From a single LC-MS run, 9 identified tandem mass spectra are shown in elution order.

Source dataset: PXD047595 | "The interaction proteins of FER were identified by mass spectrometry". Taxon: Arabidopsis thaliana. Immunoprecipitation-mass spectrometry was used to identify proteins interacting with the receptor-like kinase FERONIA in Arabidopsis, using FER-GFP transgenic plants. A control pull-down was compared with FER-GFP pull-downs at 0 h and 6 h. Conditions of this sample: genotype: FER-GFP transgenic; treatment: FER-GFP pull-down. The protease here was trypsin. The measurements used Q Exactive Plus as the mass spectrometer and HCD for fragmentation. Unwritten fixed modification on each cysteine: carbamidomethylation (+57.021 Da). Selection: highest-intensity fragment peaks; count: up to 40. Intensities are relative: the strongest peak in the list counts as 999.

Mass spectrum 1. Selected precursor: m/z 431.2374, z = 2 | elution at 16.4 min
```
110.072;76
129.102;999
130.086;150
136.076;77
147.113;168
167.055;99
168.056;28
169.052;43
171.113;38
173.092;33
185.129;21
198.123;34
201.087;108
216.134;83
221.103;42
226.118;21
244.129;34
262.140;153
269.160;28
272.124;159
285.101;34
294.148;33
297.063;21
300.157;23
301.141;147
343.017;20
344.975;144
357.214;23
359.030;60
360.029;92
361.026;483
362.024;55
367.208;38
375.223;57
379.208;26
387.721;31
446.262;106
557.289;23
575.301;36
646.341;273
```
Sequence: SKAEALDK, probability 99%
Assignments: 129.102 y1-18; 130.086 y1-17; 147.113 y1; 198.123 b2-18; 216.134 b2; 244.129 b5^2; 262.140 y2; 269.160 b3-18; 272.124 internal AEA; 300.157 internal ALD; 357.214 y3-18; 375.223 y3; 379.208 y7-17^2; 387.721 y7^2; 446.262 y4; 557.289 y5-18; 575.301 y5; 646.341 y6

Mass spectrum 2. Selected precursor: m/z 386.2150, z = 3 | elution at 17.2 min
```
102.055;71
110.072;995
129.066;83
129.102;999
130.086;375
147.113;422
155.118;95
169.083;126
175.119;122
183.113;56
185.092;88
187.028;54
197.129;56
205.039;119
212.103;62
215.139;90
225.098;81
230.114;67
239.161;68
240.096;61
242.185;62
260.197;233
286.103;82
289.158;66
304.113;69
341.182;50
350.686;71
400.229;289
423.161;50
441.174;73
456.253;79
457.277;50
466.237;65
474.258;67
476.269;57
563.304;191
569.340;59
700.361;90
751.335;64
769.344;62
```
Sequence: KAGTVHSSELK, probability 99%
Assignments: 102.055 immonium E; 110.072 immonium H; 129.066 internal AG; 129.102 y1-18; 130.086 y1-17; 147.113 y1; 183.113 b2-17; 212.103 internal AGT-18; 225.098 internal HS; 230.114 internal AGT; 242.185 y2-18; 260.197 y2; 286.103 internal SSE-18; 289.158 b6-17^2; 304.113 internal SSE; 350.686 y6^2; 441.174 internal HSSE; 457.277 b5; 476.269 y4; 563.304 y5; 700.361 y6

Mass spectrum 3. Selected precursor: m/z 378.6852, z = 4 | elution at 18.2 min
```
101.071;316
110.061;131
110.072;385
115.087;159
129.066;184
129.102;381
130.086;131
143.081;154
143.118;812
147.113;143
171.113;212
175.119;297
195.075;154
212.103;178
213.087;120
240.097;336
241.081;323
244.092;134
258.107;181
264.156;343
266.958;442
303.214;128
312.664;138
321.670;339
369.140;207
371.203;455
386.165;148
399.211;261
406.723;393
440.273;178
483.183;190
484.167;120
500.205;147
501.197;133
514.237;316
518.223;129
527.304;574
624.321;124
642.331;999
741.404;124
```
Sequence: QEQDQAAVDSHRK, probability 99%
Assignments: 101.071 a1; 110.072 immonium H; 115.087 internal AA-28; 129.102 y1-18; 130.086 y1-17; 143.081 internal AA; 143.118 internal AV-28; 147.113 y1; 171.113 internal AV; 240.097 b2-18; 241.081 b2-17; 244.092 internal QD; 258.107 b2; 264.156 y4^2; 303.214 y2; 312.664 y5-18^2; 321.670 y5^2; 369.140 b3-17; 371.203 y6^2; 386.165 b3; 406.723 y7^2; 440.273 y3; 483.183 b4-18; 484.167 b4-17; 501.197 b4; 527.304 y4; 624.321 y5-18; 642.331 y5; 741.404 y6

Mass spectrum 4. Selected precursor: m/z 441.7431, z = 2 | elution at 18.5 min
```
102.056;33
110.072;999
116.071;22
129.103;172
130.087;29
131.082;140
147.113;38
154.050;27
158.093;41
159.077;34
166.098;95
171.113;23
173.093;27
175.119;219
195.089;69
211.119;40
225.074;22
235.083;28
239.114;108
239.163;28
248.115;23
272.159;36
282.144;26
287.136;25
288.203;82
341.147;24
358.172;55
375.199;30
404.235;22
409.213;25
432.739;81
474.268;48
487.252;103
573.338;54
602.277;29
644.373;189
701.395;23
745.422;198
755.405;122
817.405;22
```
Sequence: HTAVVAER, probability 99%
Assignments: 102.056 immonium E; 110.072 immonium H; 158.093 y1-17; 171.113 internal AV; 173.093 internal TA; 175.119 y1; 211.119 a2; 239.114 b2; 272.159 internal TAV; 287.136 y2-17; 358.172 y3-17; 375.199 y3; 432.739 precursor-18^2; 474.268 y4; 573.338 y5; 644.373 y6; 745.422 y7

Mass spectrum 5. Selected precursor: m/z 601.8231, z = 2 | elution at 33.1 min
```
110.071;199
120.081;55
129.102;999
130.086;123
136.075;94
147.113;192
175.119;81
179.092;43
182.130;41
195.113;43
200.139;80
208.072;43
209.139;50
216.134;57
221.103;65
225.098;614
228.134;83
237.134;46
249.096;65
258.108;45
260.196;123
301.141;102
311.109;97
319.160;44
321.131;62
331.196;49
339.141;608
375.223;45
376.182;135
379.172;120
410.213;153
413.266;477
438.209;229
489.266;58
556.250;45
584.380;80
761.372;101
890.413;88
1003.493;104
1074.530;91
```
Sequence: KALESANLGGDK, probability 99%
Assignments: 129.102 y1-18; 130.086 y1-17; 147.113 y1; 182.130 b2-18; 200.139 b2; 319.160 y3; 376.182 y4; 489.266 y5; 761.372 y8; 890.413 y9; 1003.493 y10; 1074.530 y11

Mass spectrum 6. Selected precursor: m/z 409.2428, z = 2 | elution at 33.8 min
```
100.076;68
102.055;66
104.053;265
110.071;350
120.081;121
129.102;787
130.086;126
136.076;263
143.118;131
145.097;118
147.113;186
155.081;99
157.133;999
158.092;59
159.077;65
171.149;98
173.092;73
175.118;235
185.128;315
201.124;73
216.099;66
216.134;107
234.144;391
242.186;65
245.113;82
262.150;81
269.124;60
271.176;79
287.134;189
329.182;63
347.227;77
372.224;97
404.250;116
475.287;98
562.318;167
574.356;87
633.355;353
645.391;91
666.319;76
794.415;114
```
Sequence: ALASAGISK, probability 99%
Assignments: 129.102 y1-18; 130.086 y1-17; 147.113 y1; 157.133 a2; 159.077 internal AS; 185.128 b2; 201.124 internal IS; 216.099 internal SAG; 216.134 y2-18; 234.144 y2; 287.134 internal ASAG; 329.182 internal SAGI; 347.227 y3; 404.250 y4; 475.287 y5; 562.318 y6; 633.355 y7

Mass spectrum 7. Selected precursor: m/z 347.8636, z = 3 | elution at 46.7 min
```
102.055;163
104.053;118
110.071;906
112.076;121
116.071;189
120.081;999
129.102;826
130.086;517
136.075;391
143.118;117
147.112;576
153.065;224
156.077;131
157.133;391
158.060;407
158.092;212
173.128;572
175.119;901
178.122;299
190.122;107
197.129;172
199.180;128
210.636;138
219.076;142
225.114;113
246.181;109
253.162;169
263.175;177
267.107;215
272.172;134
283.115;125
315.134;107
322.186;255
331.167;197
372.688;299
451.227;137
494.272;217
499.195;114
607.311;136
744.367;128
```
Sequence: IAIHETMVK, probability 98%
Assignments: 102.055 immonium E; 104.053 immonium M; 110.071 immonium H; 129.102 y1-18; 130.086 y1-17; 147.112 y1; 157.133 a2; 246.181 y2; 322.186 internal AIH; 372.688 y6^2; 451.227 internal AIHE; 499.195 internal HETM; 607.311 y5; 744.367 y6

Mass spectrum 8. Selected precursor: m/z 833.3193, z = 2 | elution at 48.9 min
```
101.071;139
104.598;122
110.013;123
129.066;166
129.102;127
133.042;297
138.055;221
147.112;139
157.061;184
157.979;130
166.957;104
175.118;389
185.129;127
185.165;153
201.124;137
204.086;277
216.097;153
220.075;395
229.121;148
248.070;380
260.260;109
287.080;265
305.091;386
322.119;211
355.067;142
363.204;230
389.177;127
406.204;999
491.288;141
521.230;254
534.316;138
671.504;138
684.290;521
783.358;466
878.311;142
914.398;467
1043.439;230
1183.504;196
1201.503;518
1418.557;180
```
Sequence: CSGCGTEMVYDSGSR, probability 99%
Assignments: 133.042 a1; 175.118 y1; 220.075 a2; 248.070 b2; 287.080 b3-18; 305.091 b3; 389.177 y4-17; 406.204 y4; 521.230 y5; 684.290 y6; 783.358 y7; 914.398 y8; 1043.439 y9; 1183.504 y11-18; 1201.503 y11; 1418.557 y13

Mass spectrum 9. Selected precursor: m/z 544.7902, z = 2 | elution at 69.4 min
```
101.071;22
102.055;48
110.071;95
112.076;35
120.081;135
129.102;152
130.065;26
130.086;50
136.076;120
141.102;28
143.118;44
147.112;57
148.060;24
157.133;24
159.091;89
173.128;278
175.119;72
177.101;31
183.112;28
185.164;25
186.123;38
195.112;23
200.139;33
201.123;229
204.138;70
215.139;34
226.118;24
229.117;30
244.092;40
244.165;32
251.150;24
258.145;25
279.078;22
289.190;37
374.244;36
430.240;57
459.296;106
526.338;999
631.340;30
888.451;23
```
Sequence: SLAWNELQK, probability 90%
Assignments: 101.071 immonium Q; 102.055 immonium E; 129.102 y1-18; 130.086 y1-17; 147.112 y1; 159.091 immonium W; 173.128 a2; 183.112 b2-18; 201.123 b2; 244.165 a3; 258.145 y2-17; 631.340 y5; 888.451 y7